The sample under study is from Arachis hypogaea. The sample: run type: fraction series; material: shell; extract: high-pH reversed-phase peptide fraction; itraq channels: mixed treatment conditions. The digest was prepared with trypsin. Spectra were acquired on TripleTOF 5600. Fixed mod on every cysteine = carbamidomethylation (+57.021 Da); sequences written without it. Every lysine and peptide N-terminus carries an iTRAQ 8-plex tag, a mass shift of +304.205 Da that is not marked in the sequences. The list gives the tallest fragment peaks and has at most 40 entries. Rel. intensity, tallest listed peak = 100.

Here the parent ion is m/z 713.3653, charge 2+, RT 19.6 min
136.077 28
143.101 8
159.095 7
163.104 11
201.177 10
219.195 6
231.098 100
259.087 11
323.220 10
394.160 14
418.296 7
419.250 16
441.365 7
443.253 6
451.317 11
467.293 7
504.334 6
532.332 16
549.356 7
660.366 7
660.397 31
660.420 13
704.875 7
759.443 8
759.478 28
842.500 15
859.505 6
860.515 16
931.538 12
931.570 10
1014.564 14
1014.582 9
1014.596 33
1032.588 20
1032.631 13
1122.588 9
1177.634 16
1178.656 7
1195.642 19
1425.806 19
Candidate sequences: {"NLQVTATYPD": "99%"}
Mods: only the fixed ones | Chemical formula: C56[13C]7H100N15[15N]O21 | Theoretical neutral mass: 1424.7454 Da | Share of listed intensity explained: 60% | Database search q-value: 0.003 | Neutral mass: 1424.716 Da
Peak assignments:
mz,ion
231.098,y2
394.160,y3
419.250,b1
532.332,b2
660.397,b3
759.478,b4
860.515,b5
931.538,b6
1032.588,b7
1195.642,b8
842.500,b5-H2O
1014.582,b7-H2O
1177.634,b8-H2O
1178.656,b8-NH3
504.334,a2
704.875,parent-NH3++
136.077,imm. Y